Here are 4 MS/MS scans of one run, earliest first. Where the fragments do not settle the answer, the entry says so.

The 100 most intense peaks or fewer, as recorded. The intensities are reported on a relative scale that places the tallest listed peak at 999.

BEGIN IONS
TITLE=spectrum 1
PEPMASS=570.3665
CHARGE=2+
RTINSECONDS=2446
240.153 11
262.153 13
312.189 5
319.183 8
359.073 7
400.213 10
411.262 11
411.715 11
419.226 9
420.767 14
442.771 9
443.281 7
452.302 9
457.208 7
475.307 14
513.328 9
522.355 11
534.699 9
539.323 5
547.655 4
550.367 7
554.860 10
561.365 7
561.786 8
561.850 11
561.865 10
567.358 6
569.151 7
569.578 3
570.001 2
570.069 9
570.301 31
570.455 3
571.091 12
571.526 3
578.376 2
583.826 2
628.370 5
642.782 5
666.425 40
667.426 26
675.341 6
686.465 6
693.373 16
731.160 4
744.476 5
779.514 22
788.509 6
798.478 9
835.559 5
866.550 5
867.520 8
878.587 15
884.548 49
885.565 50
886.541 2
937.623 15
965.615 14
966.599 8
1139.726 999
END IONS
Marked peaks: {"262.153": "y2 +SR", "686.465": "y6", "884.548": "y8 +PT", "567.358": "b5", "666.425": "b6 +V", "779.514": "b7 +L", "878.587": "b8 +V", "965.615": "b9 +S", "866.550": "y8-H2O", "867.520": "y8-NH3", "937.623": "a9", "561.365": "p-H2O^2", "561.850": "p-NH3^2", "1139.726": "p", "561.865": "p-H2O^2 isotope", "667.426": "b6 isotope"}
Candidate sequences:
* VRPTIVLVSR [90%]

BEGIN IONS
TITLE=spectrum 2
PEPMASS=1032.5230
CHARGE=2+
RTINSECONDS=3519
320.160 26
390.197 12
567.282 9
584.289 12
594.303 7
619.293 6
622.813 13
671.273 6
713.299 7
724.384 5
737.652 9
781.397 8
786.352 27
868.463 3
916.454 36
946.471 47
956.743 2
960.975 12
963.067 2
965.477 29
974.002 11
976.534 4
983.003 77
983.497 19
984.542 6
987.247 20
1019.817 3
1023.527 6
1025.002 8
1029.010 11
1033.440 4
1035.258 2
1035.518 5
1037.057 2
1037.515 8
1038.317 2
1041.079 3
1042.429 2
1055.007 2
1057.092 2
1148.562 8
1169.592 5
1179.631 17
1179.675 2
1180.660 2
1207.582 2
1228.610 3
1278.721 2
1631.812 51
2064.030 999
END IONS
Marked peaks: {"390.197": "y3 +NEK", "916.454": "y8", "1169.592": "y11 +PGV", "1631.812": "y17", "320.160": "b3 +TFA", "724.384": "b7", "781.397": "b8 +G", "594.303": "b14-H2O^2", "1023.527": "p-H2O^2", "2064.030": "p"}
Candidate sequences:
* TFAIPHGGGGPGVGPIC[Carbamidomethyl]VNEK [60%]

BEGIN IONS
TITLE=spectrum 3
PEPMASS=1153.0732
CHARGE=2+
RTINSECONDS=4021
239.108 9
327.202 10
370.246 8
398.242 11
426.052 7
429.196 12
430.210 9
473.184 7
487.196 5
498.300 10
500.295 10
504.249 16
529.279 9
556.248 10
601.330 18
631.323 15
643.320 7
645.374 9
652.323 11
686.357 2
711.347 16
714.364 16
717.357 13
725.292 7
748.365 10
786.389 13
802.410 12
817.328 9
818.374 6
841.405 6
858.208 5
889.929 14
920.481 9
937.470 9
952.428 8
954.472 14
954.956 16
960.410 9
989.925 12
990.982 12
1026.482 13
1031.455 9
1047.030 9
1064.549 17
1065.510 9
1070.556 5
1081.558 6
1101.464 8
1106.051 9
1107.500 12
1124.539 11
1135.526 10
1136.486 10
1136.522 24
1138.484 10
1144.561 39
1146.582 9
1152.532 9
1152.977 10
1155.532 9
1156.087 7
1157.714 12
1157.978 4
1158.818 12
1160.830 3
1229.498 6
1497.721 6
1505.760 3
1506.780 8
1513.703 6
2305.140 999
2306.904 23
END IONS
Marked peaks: {"498.300": "y4", "645.374": "y5 +F", "1064.549": "y9", "954.472": "y18^2", "327.202": "b4", "398.242": "b5 +A", "529.279": "b6 +M", "714.364": "b8 +AN", "1513.703": "b17", "631.323": "y11-H2O^2", "841.405": "b10-NH3", "937.470": "b11-H2O", "370.246": "a5", "1144.561": "p-NH3^2", "2305.140": "p"}
Candidate sequences:
* GGVLAMANSGPATNGSQFFITHK [60%]

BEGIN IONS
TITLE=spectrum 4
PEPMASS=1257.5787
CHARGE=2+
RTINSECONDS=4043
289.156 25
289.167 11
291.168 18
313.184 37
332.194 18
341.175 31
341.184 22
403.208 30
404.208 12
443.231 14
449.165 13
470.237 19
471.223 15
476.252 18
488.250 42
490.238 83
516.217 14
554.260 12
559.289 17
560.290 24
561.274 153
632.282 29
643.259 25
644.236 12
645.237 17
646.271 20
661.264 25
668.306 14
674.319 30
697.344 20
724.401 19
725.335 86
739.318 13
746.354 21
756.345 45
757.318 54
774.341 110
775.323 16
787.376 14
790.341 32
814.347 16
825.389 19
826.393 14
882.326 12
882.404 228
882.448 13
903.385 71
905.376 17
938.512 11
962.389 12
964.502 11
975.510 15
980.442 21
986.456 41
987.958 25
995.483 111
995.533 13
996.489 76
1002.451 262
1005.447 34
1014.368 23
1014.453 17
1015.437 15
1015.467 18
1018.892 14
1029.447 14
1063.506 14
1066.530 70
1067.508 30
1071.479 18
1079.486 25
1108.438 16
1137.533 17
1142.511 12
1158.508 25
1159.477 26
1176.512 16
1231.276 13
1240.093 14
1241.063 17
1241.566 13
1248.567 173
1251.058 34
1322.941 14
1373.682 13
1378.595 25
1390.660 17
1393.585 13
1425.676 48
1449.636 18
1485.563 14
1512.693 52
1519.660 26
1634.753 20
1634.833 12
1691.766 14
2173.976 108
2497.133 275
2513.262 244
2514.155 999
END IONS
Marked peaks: -
Candidate sequences: none found

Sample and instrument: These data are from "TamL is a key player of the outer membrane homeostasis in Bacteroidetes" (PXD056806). The origin of the sample is Flavobacterium johnsoniae. The study asks what the TamA-like lipoprotein TamL does in the Bacteroidota Flavobacterium johnsoniae, using an IPTG-controlled TamL depletion strain. Cells were grown with IPTG (TamL expressed) or without it (TamL depleted), and outer membrane fractions and outer membrane vesicles were compared by label-free proteomics, with lipidomics and pull-downs as further analyses. The sample: medium: CYE medium. Enzyme: trypsin. Spectra from timsTOF Pro.